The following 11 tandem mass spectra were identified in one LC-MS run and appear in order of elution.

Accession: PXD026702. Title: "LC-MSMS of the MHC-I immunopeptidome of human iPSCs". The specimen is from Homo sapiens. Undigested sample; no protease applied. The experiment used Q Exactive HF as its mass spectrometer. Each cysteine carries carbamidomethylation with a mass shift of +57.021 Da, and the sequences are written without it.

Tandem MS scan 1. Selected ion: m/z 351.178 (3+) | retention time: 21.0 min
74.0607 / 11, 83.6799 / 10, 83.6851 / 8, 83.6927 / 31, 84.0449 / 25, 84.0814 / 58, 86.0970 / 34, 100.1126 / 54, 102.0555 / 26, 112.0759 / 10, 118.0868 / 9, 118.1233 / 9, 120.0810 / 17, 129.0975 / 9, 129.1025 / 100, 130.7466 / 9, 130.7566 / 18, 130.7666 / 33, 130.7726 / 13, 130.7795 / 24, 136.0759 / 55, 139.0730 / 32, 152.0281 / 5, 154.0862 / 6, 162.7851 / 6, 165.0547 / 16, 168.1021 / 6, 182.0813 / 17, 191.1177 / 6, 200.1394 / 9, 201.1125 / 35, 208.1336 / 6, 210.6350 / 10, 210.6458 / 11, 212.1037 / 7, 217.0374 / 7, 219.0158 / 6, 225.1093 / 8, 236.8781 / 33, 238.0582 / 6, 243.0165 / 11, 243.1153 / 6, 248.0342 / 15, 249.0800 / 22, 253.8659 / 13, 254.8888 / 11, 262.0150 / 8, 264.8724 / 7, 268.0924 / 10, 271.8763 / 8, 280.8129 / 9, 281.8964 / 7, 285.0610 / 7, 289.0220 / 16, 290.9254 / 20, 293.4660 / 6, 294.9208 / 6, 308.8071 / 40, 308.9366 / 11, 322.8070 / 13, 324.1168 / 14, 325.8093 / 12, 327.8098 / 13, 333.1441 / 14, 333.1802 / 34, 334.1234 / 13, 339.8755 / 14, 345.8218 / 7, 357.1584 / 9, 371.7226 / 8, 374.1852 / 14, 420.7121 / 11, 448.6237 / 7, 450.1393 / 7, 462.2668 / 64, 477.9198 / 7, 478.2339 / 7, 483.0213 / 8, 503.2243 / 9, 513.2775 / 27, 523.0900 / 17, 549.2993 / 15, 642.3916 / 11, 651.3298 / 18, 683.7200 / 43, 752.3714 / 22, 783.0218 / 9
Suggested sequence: KMNESTRSV (fairly confident)
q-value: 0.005
Protein's organism: Homo sapiens
What each peak is: 118.0868 is y1 +V | 462.2668 is y4 +TRS | 549.2993 is y5 +S | 374.1852 is b3 +KMN | 503.2243 is b4 +E | 243.1153 is b2-NH3 | 357.1584 is b3-NH3 | 74.0607 is imm T | 84.0449 is imm E-H2O | 84.0814 is imm K-NH3 | 102.0555 is imm E

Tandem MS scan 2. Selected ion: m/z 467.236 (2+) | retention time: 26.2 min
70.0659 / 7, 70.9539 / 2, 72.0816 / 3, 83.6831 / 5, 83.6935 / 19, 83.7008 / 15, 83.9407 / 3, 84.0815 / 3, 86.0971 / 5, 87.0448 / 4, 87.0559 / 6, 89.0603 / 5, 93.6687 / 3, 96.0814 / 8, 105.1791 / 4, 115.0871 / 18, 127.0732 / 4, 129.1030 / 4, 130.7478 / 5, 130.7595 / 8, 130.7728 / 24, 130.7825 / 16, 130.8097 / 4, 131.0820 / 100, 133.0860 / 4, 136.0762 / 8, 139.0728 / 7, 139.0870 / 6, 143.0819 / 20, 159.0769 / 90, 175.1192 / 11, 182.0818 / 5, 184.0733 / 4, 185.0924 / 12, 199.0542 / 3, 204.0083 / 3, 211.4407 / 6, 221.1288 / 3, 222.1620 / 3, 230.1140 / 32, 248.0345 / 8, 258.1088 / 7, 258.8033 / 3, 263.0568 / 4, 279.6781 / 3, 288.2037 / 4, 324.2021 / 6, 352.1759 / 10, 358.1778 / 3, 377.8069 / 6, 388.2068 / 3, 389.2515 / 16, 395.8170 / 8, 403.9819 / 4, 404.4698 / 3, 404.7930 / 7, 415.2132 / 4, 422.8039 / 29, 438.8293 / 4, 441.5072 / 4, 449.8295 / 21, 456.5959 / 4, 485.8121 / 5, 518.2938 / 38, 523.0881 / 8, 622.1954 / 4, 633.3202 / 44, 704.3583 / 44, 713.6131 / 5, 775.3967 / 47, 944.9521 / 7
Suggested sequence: SAAADETLR (confident)
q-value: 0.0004
Protein's organism: Homo sapiens
What each peak is: 175.1192 is y1 +R | 288.2037 is y2 +L | 389.2515 is y3 +T | 518.2938 is y4 +E | 633.3202 is y5 +D | 704.3583 is y6 +A | 775.3967 is y7 +A | 159.0769 is b2 +SA | 230.1140 is b3 +A | 131.0820 is a2 | 115.0871 is int(AA-CO) | 143.0819 is int(AA) | 258.1088 is int(AAD) | 86.0971 is imm L/I

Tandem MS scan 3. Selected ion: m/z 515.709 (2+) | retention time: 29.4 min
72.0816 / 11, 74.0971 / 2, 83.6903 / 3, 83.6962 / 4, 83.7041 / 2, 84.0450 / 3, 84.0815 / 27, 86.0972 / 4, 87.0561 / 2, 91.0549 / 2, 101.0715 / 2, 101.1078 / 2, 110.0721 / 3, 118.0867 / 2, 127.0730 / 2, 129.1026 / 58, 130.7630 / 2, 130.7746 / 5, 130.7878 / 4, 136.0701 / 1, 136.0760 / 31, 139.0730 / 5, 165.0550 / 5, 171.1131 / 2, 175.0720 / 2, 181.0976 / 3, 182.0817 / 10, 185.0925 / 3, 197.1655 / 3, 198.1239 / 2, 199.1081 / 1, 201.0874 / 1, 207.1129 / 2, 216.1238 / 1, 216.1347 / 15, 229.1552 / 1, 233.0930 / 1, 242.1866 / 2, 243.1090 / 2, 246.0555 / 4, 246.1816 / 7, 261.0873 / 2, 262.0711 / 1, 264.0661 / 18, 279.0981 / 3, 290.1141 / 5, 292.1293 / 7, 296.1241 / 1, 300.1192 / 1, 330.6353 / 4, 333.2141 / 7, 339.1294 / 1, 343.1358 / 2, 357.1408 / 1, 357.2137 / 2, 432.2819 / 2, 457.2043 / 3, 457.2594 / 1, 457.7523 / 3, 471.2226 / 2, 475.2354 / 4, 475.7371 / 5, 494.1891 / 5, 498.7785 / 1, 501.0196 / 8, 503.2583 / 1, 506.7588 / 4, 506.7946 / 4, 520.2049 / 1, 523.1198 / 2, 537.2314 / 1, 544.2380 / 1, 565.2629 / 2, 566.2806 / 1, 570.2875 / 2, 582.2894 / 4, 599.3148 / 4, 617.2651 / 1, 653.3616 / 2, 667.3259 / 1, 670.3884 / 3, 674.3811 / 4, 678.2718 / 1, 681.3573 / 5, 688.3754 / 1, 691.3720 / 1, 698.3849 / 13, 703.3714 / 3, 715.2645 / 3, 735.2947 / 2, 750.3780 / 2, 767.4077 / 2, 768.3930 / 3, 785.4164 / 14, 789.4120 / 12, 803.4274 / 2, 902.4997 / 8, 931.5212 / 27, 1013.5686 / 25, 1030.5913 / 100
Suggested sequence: YQSDPSGNY (fairly confident)
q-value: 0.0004
Protein's organism: Homo sapiens
What each peak is: 182.0817 is y1 +Y | 296.1241 is y2 +N | 537.2314 is y5 +PSG | 292.1293 is b2 +YQ | 494.1891 is b4 +SD | 678.2718 is b6 +PS | 735.2947 is b7 +G | 279.0981 is y2-NH3 | 520.2049 is y5-NH3 | 84.0450 is imm Q-NH3 | 87.0561 is imm N | 101.0715 is imm Q | 136.0760 is imm Y
Apparently also in the isolation window: KLDNQVSKV, charge 2, m/z 515.80; its peaks: 118.0867 is y1 | 242.1866 is b2 | 246.1816 is y2 | 333.2141 is y3 | 357.2137 is b3 | 432.2819 is y4 | 599.3148 is b5 | 674.3811 is y6 | 698.3849 is b6 | 785.4164 is b7 | 789.4120 is y7 | 902.4997 is y8

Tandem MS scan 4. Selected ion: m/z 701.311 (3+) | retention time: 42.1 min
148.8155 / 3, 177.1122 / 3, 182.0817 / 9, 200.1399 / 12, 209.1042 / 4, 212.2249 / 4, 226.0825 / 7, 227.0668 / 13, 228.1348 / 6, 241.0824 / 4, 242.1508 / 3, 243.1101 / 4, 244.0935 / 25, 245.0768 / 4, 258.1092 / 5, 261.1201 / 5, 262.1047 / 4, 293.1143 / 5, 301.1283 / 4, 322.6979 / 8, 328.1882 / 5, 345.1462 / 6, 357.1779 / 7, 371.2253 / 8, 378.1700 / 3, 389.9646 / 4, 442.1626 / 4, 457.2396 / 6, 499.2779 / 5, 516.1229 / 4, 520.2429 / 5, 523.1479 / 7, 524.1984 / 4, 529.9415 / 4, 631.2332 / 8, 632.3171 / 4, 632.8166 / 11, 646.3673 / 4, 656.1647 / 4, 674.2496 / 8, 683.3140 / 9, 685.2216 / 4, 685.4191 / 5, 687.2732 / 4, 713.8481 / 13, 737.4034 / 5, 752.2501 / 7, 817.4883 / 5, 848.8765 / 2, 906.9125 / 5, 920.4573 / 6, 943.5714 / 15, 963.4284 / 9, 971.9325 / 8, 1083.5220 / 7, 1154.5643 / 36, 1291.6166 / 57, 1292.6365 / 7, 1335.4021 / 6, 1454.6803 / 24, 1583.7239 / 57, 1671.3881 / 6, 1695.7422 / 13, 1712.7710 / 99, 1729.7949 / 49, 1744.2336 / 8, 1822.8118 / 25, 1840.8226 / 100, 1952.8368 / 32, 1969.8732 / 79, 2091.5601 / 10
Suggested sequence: NLGRTYASGYAHYEEQEN (confident)
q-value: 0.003
Protein's organism: Homo sapiens
What each peak is: 262.1047 is y2 +EN | 228.1348 is b2 +NL | 920.4573 is b9 | 1083.5220 is b10 +Y | 1154.5643 is b11 +A | 1291.6166 is b12 +H | 1454.6803 is b13 +Y | 1583.7239 is b14 +E | 1712.7710 is b15 +E | 1840.8226 is b16 +Q | 1969.8732 is b17 +E | 244.0935 is y2-H2O | 245.0768 is y2-NH3 | 1695.7422 is b15-NH3 | 1822.8118 is b16-H2O | 1952.8368 is b17-NH3 | 200.1399 is a2 | 209.1042 is int(AH) | 258.1092 is int(EQ) | 293.1143 is int(YE) | 301.1283 is int(HY)

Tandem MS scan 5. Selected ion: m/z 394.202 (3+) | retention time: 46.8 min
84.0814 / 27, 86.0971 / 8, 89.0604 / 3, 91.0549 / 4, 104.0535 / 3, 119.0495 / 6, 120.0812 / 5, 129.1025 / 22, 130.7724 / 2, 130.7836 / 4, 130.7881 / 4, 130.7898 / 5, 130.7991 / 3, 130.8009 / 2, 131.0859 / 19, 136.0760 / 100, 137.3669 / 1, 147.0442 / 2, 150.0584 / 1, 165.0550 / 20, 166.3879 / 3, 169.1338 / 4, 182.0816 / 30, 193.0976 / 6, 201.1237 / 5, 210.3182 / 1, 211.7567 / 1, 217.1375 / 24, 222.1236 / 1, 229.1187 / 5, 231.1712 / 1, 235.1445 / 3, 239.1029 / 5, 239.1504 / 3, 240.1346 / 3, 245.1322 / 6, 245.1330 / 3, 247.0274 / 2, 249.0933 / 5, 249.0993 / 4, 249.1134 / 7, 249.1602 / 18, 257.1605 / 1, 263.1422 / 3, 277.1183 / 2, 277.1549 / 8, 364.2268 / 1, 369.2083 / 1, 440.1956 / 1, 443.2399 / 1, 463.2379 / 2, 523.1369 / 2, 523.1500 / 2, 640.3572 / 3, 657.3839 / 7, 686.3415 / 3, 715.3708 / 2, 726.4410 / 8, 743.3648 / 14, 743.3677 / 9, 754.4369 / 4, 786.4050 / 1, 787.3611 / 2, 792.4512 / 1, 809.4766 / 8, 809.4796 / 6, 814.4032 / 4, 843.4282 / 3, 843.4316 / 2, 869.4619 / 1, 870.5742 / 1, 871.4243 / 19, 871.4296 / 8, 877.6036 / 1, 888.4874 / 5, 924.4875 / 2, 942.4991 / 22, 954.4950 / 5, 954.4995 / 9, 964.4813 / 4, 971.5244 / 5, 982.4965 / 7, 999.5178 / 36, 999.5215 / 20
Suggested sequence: KQFRPPMGGY (confident)
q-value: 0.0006
Protein's organism: Homo sapiens
What each peak is: 182.0816 is y1 +Y | 239.1029 is y2 +G | 257.1605 is b2 +KQ | 657.3839 is b5 +FRP | 754.4369 is b6 +P | 443.2399 is b7 2+ +M | 942.4991 is b8 +G | 999.5178 is b9 +G | 239.1504 is b2-H2O | 240.1346 is b2-NH3 | 120.0812 is b2-H2O 2+ | 640.3572 is b5-NH3 | 369.2083 is b6-NH3 2+ | 924.4875 is b8-H2O | 463.2379 is b8-NH3 2+ | 982.4965 is b9-NH3 | 726.4410 is a6 | 971.5244 is a9 | 440.1956 is int(PPMGG) | 84.0814 is imm K-NH3 | 104.0535 is imm M | 136.0760 is imm Y

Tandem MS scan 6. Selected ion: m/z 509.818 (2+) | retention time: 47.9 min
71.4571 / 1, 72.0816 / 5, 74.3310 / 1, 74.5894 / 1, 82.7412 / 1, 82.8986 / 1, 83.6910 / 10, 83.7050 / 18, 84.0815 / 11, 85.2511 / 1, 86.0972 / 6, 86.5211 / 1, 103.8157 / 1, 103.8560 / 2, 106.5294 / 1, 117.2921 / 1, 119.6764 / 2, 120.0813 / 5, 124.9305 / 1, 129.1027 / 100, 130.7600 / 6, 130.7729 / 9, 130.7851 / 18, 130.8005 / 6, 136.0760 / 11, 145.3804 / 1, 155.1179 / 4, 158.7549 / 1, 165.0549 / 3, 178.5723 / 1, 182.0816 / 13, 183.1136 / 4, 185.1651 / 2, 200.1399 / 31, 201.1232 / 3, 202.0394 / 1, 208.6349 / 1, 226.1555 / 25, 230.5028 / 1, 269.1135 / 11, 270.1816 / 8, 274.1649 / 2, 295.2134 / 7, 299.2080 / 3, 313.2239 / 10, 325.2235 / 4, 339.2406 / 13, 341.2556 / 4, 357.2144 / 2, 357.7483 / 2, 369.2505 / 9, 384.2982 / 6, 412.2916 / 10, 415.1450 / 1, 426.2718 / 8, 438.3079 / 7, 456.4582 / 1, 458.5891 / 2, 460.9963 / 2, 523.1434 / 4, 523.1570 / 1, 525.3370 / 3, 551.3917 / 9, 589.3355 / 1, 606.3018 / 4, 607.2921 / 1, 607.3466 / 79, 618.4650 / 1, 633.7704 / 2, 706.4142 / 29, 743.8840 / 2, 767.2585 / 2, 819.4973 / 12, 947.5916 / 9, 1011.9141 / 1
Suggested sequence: AKIVPKISY (confident)
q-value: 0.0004
Protein's organism: Homo sapiens
What each peak is: 182.0816 is y1 +Y | 269.1135 is y2 +S | 607.3466 is y5 +PKI | 706.4142 is y6 +V | 819.4973 is y7 +I | 947.5916 is y8 +K | 200.1399 is b2 +AK | 313.2239 is b3 +I | 412.2916 is b4 +V | 589.3355 is y5-H2O | 183.1136 is b2-NH3 | 295.2134 is b3-H2O | 384.2982 is a4 | 201.1232 is int(IS) | 226.1555 is int(PK) | 325.2235 is int(VPK) | 339.2406 is int(PKI) | 341.2556 is int(KIV) | 426.2718 is int(PKIS) | 438.3079 is int(KIVP) | 72.0816 is imm V | 84.0815 is imm K-NH3 | 86.0972 is imm L/I | 136.0760 is imm Y

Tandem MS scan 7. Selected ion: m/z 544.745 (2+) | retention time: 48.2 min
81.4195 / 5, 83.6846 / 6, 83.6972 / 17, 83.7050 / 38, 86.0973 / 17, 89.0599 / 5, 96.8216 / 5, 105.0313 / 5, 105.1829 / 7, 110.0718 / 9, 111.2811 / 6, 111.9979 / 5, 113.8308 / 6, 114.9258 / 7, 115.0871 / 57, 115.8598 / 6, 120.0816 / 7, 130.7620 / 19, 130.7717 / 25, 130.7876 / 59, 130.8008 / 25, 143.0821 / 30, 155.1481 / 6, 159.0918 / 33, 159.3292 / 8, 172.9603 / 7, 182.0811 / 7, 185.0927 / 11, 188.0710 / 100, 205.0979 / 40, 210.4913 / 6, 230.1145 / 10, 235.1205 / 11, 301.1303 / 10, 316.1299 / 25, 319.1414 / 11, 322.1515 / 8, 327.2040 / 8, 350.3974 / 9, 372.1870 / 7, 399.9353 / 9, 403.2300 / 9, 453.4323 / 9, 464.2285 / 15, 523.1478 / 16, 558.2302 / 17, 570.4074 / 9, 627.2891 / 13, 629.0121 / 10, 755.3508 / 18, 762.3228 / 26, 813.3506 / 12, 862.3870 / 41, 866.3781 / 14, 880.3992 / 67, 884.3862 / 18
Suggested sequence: AASPHYQEW (confident)
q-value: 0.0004
Protein's organism: Homo sapiens
What each peak is: 205.0979 is y1 +W | 762.3228 is y5 | 143.0821 is b2 +AA | 230.1145 is b3 +S | 464.2285 is b5 +PH | 627.2891 is b6 +Y | 755.3508 is b7 +Q | 884.3862 is b8 +E | 316.1299 is y2-H2O | 866.3781 is b8-H2O | 115.0871 is a2 | 322.1515 is int(SPH) | 558.2302 is int(HYQE) | 110.0718 is imm H | 159.0918 is imm W

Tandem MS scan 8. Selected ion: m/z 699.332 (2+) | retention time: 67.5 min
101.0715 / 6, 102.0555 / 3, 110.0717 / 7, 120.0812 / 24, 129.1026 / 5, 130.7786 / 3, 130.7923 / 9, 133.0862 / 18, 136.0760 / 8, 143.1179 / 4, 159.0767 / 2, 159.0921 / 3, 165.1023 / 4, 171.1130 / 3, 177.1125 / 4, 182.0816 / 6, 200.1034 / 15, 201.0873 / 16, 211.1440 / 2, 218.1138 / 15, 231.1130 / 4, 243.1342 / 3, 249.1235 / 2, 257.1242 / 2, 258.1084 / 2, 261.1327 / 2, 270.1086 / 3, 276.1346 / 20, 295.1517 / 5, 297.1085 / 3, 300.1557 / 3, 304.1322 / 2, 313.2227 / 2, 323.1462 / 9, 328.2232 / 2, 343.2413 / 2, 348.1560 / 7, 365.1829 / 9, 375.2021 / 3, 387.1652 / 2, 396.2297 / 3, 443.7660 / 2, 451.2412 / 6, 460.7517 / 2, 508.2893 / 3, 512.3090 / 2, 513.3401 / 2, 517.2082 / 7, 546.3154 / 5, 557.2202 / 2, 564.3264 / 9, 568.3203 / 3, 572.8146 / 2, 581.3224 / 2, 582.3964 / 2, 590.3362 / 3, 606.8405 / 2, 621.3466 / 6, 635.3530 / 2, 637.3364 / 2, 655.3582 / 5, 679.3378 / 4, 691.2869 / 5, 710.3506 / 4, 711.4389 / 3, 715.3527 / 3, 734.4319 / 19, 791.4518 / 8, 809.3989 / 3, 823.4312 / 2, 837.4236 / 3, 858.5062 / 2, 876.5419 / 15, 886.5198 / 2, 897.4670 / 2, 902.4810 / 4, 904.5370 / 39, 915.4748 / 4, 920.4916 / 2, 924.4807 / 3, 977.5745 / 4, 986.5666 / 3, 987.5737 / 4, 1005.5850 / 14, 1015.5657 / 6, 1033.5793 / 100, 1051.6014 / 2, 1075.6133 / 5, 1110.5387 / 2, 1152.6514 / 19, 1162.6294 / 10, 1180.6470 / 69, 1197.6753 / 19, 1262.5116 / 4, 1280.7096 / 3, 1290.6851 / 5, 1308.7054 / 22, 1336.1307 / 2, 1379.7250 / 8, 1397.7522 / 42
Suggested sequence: ASEDATIKVWDY (fairly confident)
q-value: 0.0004
Protein's organism: Homo sapiens
What each peak is: 182.0816 is y1 +Y | 297.1085 is y2 +D | 710.3506 is y5 +KVW | 823.4312 is y6 +I | 924.4807 is y7 +T | 1110.5387 is y9 +DA | 159.0767 is b2 +AS | 915.4748 is b9 | 270.1086 is b3-H2O | 557.2202 is b6-H2O | 897.4670 is b9-H2O | 102.0555 is imm E | 136.0760 is imm Y | 159.0921 is imm W

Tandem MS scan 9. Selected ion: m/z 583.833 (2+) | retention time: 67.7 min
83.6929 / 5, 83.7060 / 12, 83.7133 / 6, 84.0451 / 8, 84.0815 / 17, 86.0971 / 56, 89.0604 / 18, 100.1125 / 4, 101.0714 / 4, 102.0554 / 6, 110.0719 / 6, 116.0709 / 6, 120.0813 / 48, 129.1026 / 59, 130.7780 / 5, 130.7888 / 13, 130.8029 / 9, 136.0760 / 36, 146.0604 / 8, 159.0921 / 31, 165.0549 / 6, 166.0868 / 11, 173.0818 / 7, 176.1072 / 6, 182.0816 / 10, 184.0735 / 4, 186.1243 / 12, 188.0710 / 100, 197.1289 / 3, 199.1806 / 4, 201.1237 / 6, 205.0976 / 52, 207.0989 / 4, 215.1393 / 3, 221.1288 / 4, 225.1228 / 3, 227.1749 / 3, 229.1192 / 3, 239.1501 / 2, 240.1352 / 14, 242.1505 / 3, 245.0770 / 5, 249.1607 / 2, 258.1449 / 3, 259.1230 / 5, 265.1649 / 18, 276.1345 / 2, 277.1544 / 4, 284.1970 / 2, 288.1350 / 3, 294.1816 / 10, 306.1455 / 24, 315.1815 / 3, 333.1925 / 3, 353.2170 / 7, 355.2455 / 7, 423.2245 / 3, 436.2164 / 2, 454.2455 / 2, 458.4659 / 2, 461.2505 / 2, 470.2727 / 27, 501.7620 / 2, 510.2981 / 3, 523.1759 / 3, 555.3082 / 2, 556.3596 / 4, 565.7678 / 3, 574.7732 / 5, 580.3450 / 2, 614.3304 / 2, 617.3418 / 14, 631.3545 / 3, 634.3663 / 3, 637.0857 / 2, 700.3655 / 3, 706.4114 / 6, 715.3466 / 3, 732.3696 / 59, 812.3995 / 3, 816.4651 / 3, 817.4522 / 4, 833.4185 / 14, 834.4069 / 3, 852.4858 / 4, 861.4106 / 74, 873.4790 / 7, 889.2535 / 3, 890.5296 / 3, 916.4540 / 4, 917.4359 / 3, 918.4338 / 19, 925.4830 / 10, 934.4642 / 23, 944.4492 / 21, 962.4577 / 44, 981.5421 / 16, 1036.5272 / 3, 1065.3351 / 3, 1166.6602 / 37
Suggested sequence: GKFQGLIEKF (confident)
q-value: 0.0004
Protein's organism: Homo sapiens
What each peak is: 166.0868 is y1 +F | 294.1816 is y2 +K | 423.2245 is y3 +E | 706.4114 is y6 +GLI | 981.5421 is y8 +FQ | 186.1243 is b2 +GK | 333.1925 is b3 +F | 461.2505 is b4 +Q | 631.3545 is b6 +GL | 873.4790 is b8 +IE | 277.1544 is y2-NH3 | 816.4651 is y7-H2O | 817.4522 is y7-NH3 | 315.1815 is b3-H2O | 614.3304 is b6-NH3 | 1166.6602 is prec | 84.0451 is imm E-H2O | 84.0815 is imm K-NH3 | 86.0971 is imm L/I | 101.0714 is imm Q | 102.0554 is imm E | 120.0813 is imm F

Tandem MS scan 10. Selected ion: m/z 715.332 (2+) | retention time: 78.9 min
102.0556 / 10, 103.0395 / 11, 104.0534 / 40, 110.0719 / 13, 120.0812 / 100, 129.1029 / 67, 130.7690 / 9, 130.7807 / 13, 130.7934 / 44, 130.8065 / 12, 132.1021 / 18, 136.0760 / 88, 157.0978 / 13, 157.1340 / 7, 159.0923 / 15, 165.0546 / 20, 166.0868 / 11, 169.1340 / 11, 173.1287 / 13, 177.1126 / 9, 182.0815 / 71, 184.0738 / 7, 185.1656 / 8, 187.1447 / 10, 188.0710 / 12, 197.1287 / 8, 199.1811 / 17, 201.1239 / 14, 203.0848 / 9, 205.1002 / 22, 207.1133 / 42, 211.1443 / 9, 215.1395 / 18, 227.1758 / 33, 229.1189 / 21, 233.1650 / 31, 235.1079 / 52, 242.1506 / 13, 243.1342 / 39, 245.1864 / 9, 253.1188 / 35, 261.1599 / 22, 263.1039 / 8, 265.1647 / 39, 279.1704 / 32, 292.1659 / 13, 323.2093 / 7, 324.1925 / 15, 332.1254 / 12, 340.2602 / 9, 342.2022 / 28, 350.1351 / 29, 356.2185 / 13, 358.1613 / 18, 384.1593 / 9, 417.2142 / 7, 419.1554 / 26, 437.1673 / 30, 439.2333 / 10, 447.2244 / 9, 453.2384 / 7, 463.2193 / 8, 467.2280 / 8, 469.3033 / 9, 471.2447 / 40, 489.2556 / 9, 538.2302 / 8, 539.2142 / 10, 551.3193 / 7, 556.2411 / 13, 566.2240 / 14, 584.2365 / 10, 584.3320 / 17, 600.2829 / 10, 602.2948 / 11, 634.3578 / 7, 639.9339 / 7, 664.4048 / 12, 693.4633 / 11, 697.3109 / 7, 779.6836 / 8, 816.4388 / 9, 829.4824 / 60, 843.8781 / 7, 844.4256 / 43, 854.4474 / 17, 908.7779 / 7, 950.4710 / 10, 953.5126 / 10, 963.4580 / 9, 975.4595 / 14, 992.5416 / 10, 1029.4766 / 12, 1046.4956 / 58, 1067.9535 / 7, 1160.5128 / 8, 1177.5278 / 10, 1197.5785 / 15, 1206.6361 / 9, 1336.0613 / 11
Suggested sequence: FLADPVSNMAMAY (confident)
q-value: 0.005
Protein's organism: Homo sapiens
What each peak is: 182.0815 is y1 +Y | 253.1188 is y2 +A | 384.1593 is y3 +M | 261.1599 is b2 +FL | 447.2244 is b4 +AD | 844.4256 is b8 | 975.4595 is b9 +M | 1046.4956 is b10 +A | 235.1079 is y2-H2O | 1029.4766 is b10-NH3 | 1160.5128 is b11-NH3 | 233.1650 is a2 | 600.2829 is int(PVSNMA) | 104.0534 is imm M | 120.0812 is imm F | 136.0760 is imm Y

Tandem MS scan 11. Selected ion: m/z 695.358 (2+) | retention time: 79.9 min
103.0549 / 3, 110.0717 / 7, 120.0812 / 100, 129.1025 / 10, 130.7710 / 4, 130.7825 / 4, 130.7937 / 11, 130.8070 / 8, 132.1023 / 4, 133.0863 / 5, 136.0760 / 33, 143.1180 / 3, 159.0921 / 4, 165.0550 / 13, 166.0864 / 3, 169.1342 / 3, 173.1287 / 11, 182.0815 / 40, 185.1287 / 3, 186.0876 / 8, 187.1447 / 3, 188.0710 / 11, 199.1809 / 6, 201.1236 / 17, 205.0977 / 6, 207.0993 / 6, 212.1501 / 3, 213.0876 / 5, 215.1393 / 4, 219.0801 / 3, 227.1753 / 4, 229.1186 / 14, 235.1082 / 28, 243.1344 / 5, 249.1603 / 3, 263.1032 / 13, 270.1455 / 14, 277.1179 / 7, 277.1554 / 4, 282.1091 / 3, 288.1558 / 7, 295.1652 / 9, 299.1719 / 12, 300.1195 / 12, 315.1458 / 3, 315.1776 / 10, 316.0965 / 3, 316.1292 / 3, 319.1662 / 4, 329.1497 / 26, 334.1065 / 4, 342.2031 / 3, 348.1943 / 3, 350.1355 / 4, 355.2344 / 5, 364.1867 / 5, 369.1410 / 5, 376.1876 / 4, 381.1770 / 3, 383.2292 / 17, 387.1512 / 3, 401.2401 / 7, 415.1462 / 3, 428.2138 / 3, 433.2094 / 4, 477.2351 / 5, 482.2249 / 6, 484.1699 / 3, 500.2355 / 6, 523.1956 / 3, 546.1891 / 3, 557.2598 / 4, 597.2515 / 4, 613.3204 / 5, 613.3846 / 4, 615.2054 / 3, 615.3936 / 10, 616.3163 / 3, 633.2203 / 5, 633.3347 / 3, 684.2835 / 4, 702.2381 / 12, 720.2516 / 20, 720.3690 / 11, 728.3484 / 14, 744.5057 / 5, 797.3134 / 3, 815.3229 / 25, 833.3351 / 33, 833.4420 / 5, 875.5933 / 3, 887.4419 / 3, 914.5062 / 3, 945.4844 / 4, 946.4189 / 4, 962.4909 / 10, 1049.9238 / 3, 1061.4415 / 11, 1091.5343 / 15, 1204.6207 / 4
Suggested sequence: NALEELSKATQW (fairly confident)
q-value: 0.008
Protein's organism: Homo sapiens
What each peak is: 205.0977 is y1 +W | 633.3347 is y5 | 720.3690 is y6 +S | 833.4420 is y7 +L | 962.4909 is y8 +E | 1091.5343 is y9 +E | 1204.6207 is y10 +L | 186.0876 is b2 +NA | 299.1719 is b3 +L | 428.2138 is b4 +E | 557.2598 is b5 +E | 315.1458 is y2-H2O | 316.1292 is y2-NH3 | 616.3163 is y5-NH3 | 159.0921 is imm W
Apparently also in the isolation window: MSDPDSSIIDFY, charge 2, m/z 695.30; its peaks: 182.0815 is y1 | 219.0801 is b2 | 329.1497 is y2 | 334.1065 is b3 | 546.1891 is b5 | 633.2203 is b6 | 720.2516 is b7 | 833.3351 is b8 | 946.4189 is b9 | 1061.4415 is b10